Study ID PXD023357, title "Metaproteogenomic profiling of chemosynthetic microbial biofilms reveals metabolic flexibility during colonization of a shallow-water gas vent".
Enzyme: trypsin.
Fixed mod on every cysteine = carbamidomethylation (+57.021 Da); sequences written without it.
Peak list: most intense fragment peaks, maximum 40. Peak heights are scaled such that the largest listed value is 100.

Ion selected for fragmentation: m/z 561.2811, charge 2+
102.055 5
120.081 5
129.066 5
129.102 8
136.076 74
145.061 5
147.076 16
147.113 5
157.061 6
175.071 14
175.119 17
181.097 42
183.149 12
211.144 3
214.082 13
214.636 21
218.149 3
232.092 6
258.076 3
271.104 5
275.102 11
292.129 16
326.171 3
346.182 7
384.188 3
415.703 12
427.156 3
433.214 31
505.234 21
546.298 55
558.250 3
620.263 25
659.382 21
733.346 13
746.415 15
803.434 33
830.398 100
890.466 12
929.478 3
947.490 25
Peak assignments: y1 (175.119) | y3 (346.182) | y4 (433.214) | y5 (546.298) | y6 (659.382) | y7 (746.415) | y8 (803.434) | y9 (890.466) | y10 (947.490) | b2 (175.071) | b3 (232.092) | y10-H2O (929.478) | b2-H2O (157.061) | b3-H2O (214.082) | b7-H2O (558.250) | a2 (147.076) | SG internal (145.061)
Ranking:
#1 SSGSGSIISGNR [almost certain]
PTMs: none
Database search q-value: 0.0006
Measured neutral mass: 1120.548 Da